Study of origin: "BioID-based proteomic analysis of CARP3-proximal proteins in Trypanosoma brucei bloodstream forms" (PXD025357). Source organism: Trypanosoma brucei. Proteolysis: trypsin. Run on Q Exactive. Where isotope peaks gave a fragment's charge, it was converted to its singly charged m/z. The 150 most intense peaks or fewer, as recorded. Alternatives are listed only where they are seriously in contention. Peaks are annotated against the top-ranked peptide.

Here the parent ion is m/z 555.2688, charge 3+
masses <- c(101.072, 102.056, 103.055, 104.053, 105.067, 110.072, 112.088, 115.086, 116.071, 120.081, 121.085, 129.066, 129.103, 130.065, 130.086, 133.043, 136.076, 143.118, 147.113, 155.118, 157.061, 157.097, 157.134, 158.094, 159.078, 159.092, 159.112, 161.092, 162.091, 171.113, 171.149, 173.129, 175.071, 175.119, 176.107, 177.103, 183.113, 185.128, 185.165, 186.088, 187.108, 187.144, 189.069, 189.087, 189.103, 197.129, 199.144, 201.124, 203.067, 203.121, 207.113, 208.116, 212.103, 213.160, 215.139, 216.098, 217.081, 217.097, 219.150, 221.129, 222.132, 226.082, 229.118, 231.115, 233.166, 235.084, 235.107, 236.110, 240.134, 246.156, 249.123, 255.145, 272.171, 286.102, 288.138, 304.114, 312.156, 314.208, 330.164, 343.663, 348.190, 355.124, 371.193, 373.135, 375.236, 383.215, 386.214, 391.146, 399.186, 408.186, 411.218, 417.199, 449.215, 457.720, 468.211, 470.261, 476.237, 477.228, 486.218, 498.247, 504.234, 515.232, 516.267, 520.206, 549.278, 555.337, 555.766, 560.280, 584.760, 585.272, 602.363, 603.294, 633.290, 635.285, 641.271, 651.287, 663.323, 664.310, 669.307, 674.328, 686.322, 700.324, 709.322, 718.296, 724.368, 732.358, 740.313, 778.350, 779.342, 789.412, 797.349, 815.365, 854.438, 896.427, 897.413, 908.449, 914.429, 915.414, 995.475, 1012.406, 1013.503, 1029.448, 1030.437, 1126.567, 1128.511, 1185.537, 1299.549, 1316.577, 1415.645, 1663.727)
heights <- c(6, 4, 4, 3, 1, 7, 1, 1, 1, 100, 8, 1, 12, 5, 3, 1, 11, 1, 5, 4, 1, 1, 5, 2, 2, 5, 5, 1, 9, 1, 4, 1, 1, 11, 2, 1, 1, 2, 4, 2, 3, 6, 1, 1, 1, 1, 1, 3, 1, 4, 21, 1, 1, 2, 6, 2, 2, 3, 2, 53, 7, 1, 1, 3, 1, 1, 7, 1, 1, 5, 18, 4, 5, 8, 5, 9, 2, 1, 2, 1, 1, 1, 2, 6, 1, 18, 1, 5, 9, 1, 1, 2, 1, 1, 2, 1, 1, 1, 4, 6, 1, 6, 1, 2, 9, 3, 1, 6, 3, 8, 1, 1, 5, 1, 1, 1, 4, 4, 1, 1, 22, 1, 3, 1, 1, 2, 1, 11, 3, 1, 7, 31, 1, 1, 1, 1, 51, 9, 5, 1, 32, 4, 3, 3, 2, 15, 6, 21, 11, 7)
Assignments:
- 102.056: Imm-E
- 110.072: Imm-H
- 112.088: Imm-R-NH3
- 120.081: Imm-F
- 121.085: Imm-F 13C
- 157.061: int(SS-H2O)
- 158.094: y(1)-NH3
- 161.092: int(TS-CO)
- 171.149: int(VV-CO)
- 175.071: int(SS)
- 175.119: y(1)
- 185.165: int(IV-CO)
- 187.144: int(TI-CO)
- 189.087: int(TS)
- 197.129: int(TI-H2O)
- 199.144: int(VV)
- 201.124: int(VE-CO)
- 203.067: int(SD)
- 207.113: a(2)
- 208.116: a(2) 13C
- 213.160: int(IV)
- 215.139: int(TI)
- 217.081: int(DT)
- 217.097: b(2)-H2O
- 229.118: int(VE)
- 235.107: b(2)
- 236.110: b(2) 13C
- 246.156: y(2)
- 286.102: int(SDT-H2O)
- 304.114: int(SDT)
- 312.156: int(DTI-H2O)
- 314.208: int(TIV)
- 330.164: int(DTI)
- 343.663: y(6)++
- 383.215: y(3)
- 391.146: int(SSDT)
- 399.186: y(7)-H2O++
- 408.186: y(7)++
- 417.199: int(SDTI)
- 457.720: y(8)++
- 498.247: y(4)
- 520.206: b(5)-H2O
- 585.272: y(5)
- 633.290: b(6)-H2O
- 663.323: y(12)-NH3++
- 686.322: y(6)
- 732.358: b(7)-H2O
- 797.349: y(7)-H2O
- 815.365: y(7)
- 896.427: y(8)-H2O
- 897.413: y(8)-NH3
- 914.429: y(8)
- 1013.503: y(9)
Peptide: FSSDTIVVETSDHAR
Probability: 0.99
Modifications: none
Calculated mass: 1662.7849 Da
Mass error: -0.2 ppm
Backbone bonds with an ion: 10 of 14
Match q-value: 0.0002
Source protein: Major vault protein (Tb927.5.4460, Q57Z03)
Protein's organism: Trypanosoma brucei
Measured neutral mass: 1662.785 Da